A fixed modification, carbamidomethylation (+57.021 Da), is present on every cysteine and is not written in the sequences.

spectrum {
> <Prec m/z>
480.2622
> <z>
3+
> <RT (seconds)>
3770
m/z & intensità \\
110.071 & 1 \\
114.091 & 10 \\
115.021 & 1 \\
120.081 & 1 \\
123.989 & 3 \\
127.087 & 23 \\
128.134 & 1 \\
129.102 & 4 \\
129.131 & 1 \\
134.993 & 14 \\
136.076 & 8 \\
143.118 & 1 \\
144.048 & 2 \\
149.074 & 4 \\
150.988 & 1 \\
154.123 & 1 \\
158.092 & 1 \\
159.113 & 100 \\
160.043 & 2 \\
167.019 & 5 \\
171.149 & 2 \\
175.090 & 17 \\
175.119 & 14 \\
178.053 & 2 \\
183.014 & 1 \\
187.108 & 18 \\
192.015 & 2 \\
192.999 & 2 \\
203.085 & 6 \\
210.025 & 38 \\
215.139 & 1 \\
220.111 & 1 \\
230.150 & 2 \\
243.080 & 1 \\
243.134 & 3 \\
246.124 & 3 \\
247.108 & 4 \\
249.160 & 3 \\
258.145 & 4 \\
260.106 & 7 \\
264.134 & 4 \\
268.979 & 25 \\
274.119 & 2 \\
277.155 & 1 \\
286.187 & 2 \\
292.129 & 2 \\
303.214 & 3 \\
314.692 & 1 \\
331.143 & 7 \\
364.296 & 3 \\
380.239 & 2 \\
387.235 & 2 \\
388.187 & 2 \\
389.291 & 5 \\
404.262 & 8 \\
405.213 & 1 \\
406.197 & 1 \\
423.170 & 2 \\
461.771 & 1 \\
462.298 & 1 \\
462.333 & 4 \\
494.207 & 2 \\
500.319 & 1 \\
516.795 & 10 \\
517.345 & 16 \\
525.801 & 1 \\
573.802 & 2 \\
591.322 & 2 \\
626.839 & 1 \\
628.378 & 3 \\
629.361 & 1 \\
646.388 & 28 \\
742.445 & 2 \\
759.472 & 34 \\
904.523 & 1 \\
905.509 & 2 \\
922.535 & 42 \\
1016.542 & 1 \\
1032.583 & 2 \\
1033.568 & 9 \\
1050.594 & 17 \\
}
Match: SVAMQYLELTKR (confidence 0.99)
Modifications: none
Formula: C63H107N17O19S
Mass error: -0.1 ppm
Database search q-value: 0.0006
Order not fixed by the main ion series: S1-V2
Peaks accounted for:
159.113  a2
922.535  y7
759.472  y6
646.388  y5
187.108  b2
175.090  internal-AM-CO
1050.594  y8
517.345  y4
175.119  y1
516.795  y8-H2O^2
1033.568  y8-NH3
136.076  Y immonium
404.262  y3
331.143  internal-AMQ
260.106  internal-MQ
203.085  internal-AM
264.134  internal-QY-CO
258.145  b3
303.214  y2
628.378  y5-H2O
243.134  internal-LE
249.160  internal-YL-CO
387.235  y3-NH3
1032.583  y8-H2O
905.509  y7-NH3
292.129  internal-QY
388.187  internal-YLE-H2O
423.170  internal-MQY
230.150  a3
380.239  y6^2
286.187  y2-NH3
742.445  y6-NH3
591.322  y9^2
494.207  internal-AMQY
500.319  y4-NH3
461.771  y7^2
277.155  internal-YL
215.139  internal-LT
314.692  y5-H2O^2
629.361  y5-NH3
406.197  internal-YLE
626.839  y10^2
525.801  y8^2
904.523  y7-H2O
405.213  internal-QYL
158.092  y1-NH3

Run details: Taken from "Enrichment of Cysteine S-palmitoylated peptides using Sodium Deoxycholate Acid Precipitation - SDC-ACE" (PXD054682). The study's record names Acyrthosiphon pisum and Mus musculus. Experimental condition: material: tissue membrane protein fraction (pooled TMT mix of six tissues); tmt channels: kidney, heart, brain, liver, brown adipose tissue, white adipose tissue (2 replicates each), tissue mixture; extract: SDC-ACE enriched de-palmitoylated peptides; method: TMTpro labelling, high pH RP fractionation, Orbitrap Exploris 480, HCD; fraction: high pH fraction 01. Protein cleavage by trypsin. Fragmentation: HCD.